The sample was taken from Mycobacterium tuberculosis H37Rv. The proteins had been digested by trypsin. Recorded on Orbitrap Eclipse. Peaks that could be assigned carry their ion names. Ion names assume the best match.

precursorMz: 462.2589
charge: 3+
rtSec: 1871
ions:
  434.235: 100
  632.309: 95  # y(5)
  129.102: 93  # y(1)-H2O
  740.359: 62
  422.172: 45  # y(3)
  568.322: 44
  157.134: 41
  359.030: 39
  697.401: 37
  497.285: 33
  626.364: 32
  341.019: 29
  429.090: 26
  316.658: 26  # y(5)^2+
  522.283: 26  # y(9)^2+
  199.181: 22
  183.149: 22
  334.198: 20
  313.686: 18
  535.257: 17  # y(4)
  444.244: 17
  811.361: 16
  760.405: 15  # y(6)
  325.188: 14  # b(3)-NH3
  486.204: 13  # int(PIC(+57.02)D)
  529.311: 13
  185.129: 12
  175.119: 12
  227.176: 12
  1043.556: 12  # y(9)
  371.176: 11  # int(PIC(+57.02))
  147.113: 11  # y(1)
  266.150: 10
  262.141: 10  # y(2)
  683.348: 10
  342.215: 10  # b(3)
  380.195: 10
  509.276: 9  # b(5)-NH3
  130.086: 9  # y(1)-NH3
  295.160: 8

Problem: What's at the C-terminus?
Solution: Lysine, K.

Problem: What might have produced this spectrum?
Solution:
* KVNPSVKPIC(+57.02)DK, 99%

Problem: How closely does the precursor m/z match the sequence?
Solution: Against the calculated m/z of 462.2588, the error is +0.3 ppm.

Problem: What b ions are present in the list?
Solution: b3.

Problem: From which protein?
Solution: Large ribosomal subunit protein bL36 (rpmJ, P9WH89), residues 2 to 13.